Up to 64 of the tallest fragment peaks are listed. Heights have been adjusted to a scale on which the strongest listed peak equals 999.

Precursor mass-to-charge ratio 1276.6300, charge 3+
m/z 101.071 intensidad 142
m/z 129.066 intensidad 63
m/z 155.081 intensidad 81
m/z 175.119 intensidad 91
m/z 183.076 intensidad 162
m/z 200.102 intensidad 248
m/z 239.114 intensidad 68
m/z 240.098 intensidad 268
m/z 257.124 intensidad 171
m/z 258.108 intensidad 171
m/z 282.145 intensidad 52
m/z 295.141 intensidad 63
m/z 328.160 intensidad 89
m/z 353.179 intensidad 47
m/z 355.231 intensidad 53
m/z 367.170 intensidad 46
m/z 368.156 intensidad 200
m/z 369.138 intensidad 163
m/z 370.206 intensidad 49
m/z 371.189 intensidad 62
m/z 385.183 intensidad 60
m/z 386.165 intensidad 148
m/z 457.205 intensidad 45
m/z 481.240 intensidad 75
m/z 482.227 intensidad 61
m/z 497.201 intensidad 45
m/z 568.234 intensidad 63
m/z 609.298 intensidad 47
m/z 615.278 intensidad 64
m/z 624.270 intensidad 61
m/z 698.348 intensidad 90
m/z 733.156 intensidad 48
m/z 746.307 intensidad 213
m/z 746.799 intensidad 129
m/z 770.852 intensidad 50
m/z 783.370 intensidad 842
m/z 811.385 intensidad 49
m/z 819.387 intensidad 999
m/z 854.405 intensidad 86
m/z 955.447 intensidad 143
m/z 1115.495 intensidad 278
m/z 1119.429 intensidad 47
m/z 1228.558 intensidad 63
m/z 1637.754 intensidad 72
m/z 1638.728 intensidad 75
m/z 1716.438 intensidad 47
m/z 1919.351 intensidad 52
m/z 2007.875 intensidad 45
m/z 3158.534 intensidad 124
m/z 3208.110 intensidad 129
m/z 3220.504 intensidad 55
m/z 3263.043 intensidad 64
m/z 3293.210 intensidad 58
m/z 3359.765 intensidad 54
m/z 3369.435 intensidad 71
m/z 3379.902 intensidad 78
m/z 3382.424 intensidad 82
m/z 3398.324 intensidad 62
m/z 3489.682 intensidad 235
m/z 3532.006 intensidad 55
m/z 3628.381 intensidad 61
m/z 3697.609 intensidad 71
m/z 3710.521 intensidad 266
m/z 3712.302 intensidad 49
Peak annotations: imm. Q 101.071 | y1 175.119 | b2-NH3 183.076 | b2 200.102 | internal-QE-H2O 240.098 | internal-QQ 257.124 | internal-QE 258.108 | internal-PPS 282.145 | b3 328.160 | internal-EQL-H2O 353.179 | internal-QLL 355.231 | internal-QQE-H2O 368.156 | internal-QLQ 370.206 | internal-EQL 371.189 | internal-QQQ 385.183 | internal-QQE 386.165 | b4 457.205 | b5-NH3 568.234 | y5 615.278 | b6 698.348 | y14^2 770.852 | y7 783.370 | y15^2 819.387 | y8 854.405 | y9 955.447 | y10 1115.495 | y11 1228.558 | y15 1637.754
Plausible peptides: {"AQQEQLLLQKQLQQQQQQPPSQLC[Carbamidomethyl]TAPASSHER with an M+1 precursor": 0.15, "AQQEQLLLQKQLQQQQQQ[Deamidated]PPSQLC[Carbamidomethyl]TAPASSHER": 0.10, "AQQEQLLLQKQLQ[Deamidated]QQQQQPPSQLC[Carbamidomethyl]TAPASSHER": 0.10, "AQQEQLLLQKQLQQ[Deamidated]QQQQPPSQLC[Carbamidomethyl]TAPASSHER": 0.10}
Observed mass: 3826.868 Da (M+1 peak)

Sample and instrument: Source organism: Homo sapiens. Conditions of this sample: strain: primary human umbilical vein endothelial cells (HUVEC); material: cells; extract: nuclear protein fraction; treatment: untreated control; method: Q Exactive, data-dependent label-free. Peptides were generated by digestion with trypsin. Fragmented using HCD.